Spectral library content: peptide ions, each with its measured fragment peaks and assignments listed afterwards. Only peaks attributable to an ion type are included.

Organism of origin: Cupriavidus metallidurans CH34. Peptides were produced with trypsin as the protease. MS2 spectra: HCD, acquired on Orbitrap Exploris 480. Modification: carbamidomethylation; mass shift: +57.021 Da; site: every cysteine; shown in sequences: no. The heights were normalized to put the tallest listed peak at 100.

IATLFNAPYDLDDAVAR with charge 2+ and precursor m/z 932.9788
157.134	19	a2
175.119	41	y1
185.128	24	b2
242.150	15	int AVA
246.158	8	y2
268.165	40	b3-H2O
286.177	29	b3
357.177	9	int DAVA
416.260	20	y4
531.285	16	y5
759.402	23	y7
1134.544	100	y10
1205.587	20	y11
1319.632	29	y12
1466.695	22	y13
1467.692	23	y13 13C
Chance of being right: 99%

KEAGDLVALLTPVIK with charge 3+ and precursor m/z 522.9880
258.110	37	int EAG
260.196	37	y2
298.177	18	int TPV
310.211	22	int PVI
456.319	79	y4
483.224	20	b5-H2O
501.228	36	b5
557.366	50	y5
586.318	28	a6
596.303	29	b6-H2O
614.316	100	b6
670.450	67	y6
695.380	26	b7-H2O
713.379	34	b7
784.417	51	b8
854.571	38	y8
Chance of being right: 99%

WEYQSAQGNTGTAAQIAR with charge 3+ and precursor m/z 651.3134
158.092	22	y1-NH3
159.091	45	imm(W)
175.119	100	y1
246.154	39	y2
316.128	25	b2
359.241	40	y3
487.301	67	y4
558.339	46	y5
629.371	31	y6
730.417	25	y7
787.447	38	y8
Chance of being right: 99%

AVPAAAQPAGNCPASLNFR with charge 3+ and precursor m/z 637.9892
169.097	33	int PA
171.113	9	b2
172.072	7	int GN
173.129	4	int SL-CO
175.118	17	y1
197.131	4	int VP
200.103	4	int AQ
201.125	4	int SL
226.120	6	int QP
240.135	26	int PAA
271.141	5	int AAQ
311.172	25	int PAAA
322.189	8	y2
340.162	11	int PAGN
402.724	11	y7(2+)
419.199	5	y3-NH3
436.231	11	y3
439.230	45	int PAAAQ
482.734	4	y8(2+)
500.193	10	int PAGNC
549.315	7	y4
619.328	4	y5-NH3
636.347	34	y5
690.359	4	y6-NH3
707.390	19	y6
787.411	6	y7-NH3
804.436	100	y7
964.470	9	y8
1078.530	5	y9
1135.527	6	y10
1136.535	8	y10 13C
1206.560	4	y11
1303.620	11	y12
1304.617	14	y12 13C
Chance of being right: 99%